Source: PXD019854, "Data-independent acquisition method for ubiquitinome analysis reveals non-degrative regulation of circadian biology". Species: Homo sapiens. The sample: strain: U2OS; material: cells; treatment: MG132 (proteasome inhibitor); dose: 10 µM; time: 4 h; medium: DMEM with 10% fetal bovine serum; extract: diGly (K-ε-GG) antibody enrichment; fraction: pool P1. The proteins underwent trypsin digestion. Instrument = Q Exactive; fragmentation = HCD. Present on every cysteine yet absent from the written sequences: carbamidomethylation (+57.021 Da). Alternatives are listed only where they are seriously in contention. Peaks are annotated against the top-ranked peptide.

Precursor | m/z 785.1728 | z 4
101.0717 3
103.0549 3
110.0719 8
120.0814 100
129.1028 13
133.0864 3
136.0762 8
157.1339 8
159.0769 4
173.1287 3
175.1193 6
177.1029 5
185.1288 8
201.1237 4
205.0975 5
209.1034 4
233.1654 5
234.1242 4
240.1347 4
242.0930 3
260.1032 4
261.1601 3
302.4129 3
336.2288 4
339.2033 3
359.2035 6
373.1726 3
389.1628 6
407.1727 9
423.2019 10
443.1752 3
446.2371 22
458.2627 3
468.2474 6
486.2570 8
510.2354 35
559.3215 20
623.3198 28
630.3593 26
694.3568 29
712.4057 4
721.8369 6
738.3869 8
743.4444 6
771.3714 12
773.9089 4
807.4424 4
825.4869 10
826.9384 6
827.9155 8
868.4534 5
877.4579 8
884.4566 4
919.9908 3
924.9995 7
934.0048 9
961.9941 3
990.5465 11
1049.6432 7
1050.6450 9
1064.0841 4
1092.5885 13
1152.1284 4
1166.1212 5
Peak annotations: 175.1193: y(1) +R; 423.2019: y(3) +TM(ox); 510.2354: y(4) +S; 623.3198: y(5) +L; 694.3568: y(6) +A; 807.4424: y(7) +L; 159.0769: b(2) +GT; 373.1726: b(4) +VD; 486.2570: b(5) +L; 826.9384: b(15)^2+; 877.4579: b(16)^2+ +T; 934.0048: b(17)^2+ +I; 990.5465: b(18)^2+ +L; 1064.0841: b(19)^2+ +F; 1092.5885: b(20)^2+ +G; 1166.1212: b(21)^2+ +F; 359.2035: y(3)-CH4SO; 446.2371: y(4)-CH4SO; 559.3215: y(5)-CH4SO; 630.3593: y(6)-CH4SO; 743.4444: y(7)-CH4SO; 240.1347: b(3)-H2O; 468.2474: b(5)-H2O; 868.4534: b(16)-H2O^2+; 924.9995: b(17)-H2O^2+; 458.2627: a(5); 157.1339: LA-CO internal; 173.1287: TV-CO internal; 177.1029: FG-CO internal; 185.1288: LA internal; 201.1237: TV internal; 205.0975: FG internal; 233.1654: LF-CO internal; 261.1601: LF internal; 110.0719: Imm-H; 120.0814: Imm-F; 136.0762: Imm-Y
Proposed peptide: GTVDLKPETAYNLIHTILFGFLALSTM(ox)R, 0.99
Modified residues: oxidation on M27 | Molecular formula: C144H229N35O41S | Mass error: -0.3 ppm | Matched intensity: 75% | Backbone bonds with an ion: 15 of 27 | From protein: Protein C-mannosyl-transferase DPY19L3 (DPY19L3, Q6ZPD9) | Location: 455-482 | Measured neutral mass: 3136.662 Da | Residues whose order the peaks leave open: G1-T2, V3-D4, K6-H15, T26-M27